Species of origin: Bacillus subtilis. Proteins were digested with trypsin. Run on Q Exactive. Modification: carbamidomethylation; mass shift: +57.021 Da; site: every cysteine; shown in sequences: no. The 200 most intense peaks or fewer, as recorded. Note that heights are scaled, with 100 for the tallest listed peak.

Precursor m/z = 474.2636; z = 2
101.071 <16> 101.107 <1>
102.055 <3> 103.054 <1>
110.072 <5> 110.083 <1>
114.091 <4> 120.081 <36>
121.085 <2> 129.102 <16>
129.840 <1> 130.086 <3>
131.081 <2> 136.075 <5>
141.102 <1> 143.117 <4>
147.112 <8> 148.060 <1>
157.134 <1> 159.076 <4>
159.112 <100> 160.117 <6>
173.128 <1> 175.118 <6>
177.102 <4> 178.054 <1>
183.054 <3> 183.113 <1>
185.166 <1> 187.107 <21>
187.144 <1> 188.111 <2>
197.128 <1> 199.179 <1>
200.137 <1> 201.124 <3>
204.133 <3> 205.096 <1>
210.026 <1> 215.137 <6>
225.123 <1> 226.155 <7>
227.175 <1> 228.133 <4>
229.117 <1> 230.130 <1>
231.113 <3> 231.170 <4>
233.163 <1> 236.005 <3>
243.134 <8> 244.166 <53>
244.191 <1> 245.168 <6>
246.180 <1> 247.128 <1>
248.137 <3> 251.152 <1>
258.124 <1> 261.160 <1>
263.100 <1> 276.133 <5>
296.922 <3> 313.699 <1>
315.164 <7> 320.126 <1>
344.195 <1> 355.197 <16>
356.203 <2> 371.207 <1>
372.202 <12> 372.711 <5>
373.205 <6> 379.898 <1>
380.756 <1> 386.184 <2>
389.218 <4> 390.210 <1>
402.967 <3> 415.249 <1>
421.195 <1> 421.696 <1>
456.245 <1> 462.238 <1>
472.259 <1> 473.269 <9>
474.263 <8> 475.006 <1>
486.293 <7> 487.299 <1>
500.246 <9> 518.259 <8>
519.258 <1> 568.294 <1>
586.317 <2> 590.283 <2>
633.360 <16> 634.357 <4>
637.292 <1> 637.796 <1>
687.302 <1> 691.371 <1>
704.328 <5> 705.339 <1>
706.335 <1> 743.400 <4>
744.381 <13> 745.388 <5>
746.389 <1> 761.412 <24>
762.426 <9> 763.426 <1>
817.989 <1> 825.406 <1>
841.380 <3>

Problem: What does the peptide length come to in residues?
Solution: 8 residues in total.

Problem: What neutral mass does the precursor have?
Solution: It is 946.513 Da, since (m/z − 1.00728) × 2 gives that value.

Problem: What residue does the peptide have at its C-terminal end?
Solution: The residue is lysine (K).

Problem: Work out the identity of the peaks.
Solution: 147.112 y_1 +K | 244.166 y_2 +P | 486.293 y_4 +LE | 633.360 y_5 +F | 761.412 y_6 +Q | 187.107 b_2 +SV | 315.164 b_3 +Q | 462.238 b_4 +F | 129.102 y_1-H2O | 130.086 y_1-NH3 | 226.155 y_2-H2O | 355.197 y_3-H2O | 743.400 y_6-H2O | 744.381 y_6-NH3 | 372.202 y_6-H2O^2+ | 159.112 a_2 | 474.263 precursor^2+ | 200.137 internal VQ-CO | 215.137 internal LE-CO | 225.123 internal LE-H2O | 228.133 internal VQ | 233.163 internal FL-CO | 243.134 internal LE | 248.137 internal QF-CO | 261.160 internal FL | 276.133 internal QF | 389.218 internal QFL | 518.259 internal QFLE | 101.071 Imm-Q | 101.107 Imm-K | 102.055 Imm-E | 120.081 Imm-F | 121.085 Imm-F iso1 | 160.117 a_2 iso1 | 188.111 b_2 iso1 | 245.168 y_2 iso1 | 356.203 y_3-H2O iso1 | 487.299 y_4 iso1 | 519.258 internal QFLE iso1 | 745.388 y_6-NH3 iso1 | 746.389 y_6-NH3 iso2

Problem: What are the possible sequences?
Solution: SVQFLEPK (0.98)

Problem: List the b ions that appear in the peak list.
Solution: b2, b3 and b4.

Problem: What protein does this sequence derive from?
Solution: Single-stranded DNA-binding protein A (ssbA, P37455), residues 99 to 106.

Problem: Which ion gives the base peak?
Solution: m/z 159.112 is a_2: the first 2 residues (SV), charge 1+, minus CO.